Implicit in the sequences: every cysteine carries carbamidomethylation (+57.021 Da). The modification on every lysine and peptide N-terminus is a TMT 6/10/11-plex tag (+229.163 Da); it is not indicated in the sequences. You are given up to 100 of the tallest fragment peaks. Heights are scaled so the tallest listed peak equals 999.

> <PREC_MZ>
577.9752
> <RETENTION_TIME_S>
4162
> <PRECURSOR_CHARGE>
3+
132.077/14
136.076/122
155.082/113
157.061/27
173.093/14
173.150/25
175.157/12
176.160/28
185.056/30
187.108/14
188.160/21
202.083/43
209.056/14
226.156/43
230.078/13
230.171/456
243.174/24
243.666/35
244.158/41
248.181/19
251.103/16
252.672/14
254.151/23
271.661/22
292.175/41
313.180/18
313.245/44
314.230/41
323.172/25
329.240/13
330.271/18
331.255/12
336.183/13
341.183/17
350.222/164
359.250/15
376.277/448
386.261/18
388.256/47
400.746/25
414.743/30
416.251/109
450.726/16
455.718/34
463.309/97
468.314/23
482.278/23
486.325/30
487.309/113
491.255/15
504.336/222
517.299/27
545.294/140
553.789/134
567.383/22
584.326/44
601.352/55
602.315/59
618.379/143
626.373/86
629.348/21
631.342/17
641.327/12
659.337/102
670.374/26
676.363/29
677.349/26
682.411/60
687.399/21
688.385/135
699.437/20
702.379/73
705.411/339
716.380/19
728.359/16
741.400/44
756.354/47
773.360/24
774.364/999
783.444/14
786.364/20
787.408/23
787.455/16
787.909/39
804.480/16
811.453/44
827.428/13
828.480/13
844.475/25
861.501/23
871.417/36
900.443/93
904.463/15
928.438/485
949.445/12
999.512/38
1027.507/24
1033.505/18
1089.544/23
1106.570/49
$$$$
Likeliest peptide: WEGGDPGVSNQK [0.99]
PTMs: only the fixed ones | Chemical formula: C70[13C]8H120N18[15N]2O24 | Calculated monoisotopic mass: 1730.8993 Da | Organism: Mus musculus | Neutral mass: 1730.904 Da | Residues the ladder does not order: none
Assignments: 155.082 (internal-PG); 187.108 (internal-VS); 202.083 (internal-SN); 230.078 (internal-GGD); 230.171 (whole tag); 244.158 (y2-NH3++); 252.672 (y2++); 254.151 (internal-PGV); 341.183 (internal-PGVS); 359.250 (y1-NH3); 376.277 (y1); 388.256 (a1); 416.251 (b1); 486.325 (y2-H2O); 487.309 (y2-NH3); 504.336 (y2); 517.299 (a2); 545.294 (b2); 601.352 (y3-NH3); 602.315 (b3); 618.379 (y3); 631.342 (a4); 641.327 (b4-H2O); 659.337 (b4); 687.399 (y4-H2O); 688.385 (y4-NH3); 705.411 (y4); 756.354 (b5-H2O); 774.364 (b5); 787.455 (y5-NH3); 804.480 (y5); 844.475 (y6-NH3); 861.501 (y6); 871.417 (b6); 900.443 (a7); 928.438 (b7); 999.512 (a8); 1027.507 (b8)

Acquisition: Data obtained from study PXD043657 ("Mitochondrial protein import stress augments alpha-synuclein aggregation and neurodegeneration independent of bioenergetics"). Organism of origin: Mus musculus. The sample: material: spinal cord, Triton X-100 insoluble fraction; extract: 0.5% Triton X-100 insoluble fraction. Digestion: trypsin. MS instrument: Orbitrap Fusion Lumos.